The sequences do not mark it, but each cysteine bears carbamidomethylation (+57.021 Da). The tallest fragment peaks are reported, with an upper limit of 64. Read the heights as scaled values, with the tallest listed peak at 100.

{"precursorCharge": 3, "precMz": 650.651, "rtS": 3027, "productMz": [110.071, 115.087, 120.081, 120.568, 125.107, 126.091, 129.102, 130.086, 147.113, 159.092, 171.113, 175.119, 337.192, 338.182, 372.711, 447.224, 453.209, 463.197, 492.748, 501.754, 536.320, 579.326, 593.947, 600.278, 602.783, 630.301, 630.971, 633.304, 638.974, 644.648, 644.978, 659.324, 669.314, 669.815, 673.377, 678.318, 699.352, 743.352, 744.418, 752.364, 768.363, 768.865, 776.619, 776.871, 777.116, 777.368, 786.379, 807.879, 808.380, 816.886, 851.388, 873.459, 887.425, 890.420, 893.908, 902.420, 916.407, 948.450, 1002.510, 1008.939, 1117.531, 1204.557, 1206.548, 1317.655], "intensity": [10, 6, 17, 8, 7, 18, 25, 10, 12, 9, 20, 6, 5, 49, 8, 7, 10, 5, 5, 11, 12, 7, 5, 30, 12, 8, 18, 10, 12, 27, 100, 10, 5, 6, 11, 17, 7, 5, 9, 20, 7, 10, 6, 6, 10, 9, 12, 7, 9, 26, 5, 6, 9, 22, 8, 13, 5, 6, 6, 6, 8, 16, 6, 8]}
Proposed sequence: (ac)-KFEWLSDEEAHFNKK
Confidence in the match: likely
Could also be: K(ac)FEWLSDEEAHFNKK (long shot)
The doubt is over which residue is modified.
Protein match: Mitotic chromosome and X-chromosome-associated protein mix-1 (mix-1, Q09591); Protein positions: 952-966
Marked peaks (top candidate): [(644.978, "parent-NH3+++"), (644.648, "parent-H2O+++"), (816.886, "y13++"), (129.102, "y1-H2O+"), (890.420, "y14++"), (752.364, "y12++"), (171.113, "b1+"), (120.081, "immonium F"), (1204.557, "y10+"), (902.420, "b14++"), (536.320, "y4+"), (602.783, "y10++"), (147.113, "y1+"), (501.754, "y8++"), (673.377, "y5+"), (130.086, "y1-NH3+"), (659.324, "y11++"), (633.304, "b4+"), (110.071, "immonium H"), (159.092, "immonium W"), (808.380, "y13-NH3++"), (744.418, "y6+"), (893.908, "b14-NH3++"), (1317.655, "y11+"), (1117.531, "y9+"), (372.711, "y6++"), (807.879, "y13-H2O++"), (447.224, "b3+"), (873.459, "y7+"), (948.450, "b7+"), (593.947, "y14+++"), (337.192, "y5++"), (743.352, "y12-H2O++"), (492.748, "y8-H2O++"), (463.197, "int. FEW")]

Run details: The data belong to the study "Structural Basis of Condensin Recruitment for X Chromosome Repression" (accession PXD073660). The sample is from Caenorhabditis elegans. Recorded for this sample: treatment: BS3 cross-linking; dose: 0.5 mM BS3; extract: in-gel trypsin digest of cross-linked bands. Enzymatic digestion was performed using trypsin. Mass spectrometer: Orbitrap Ascend.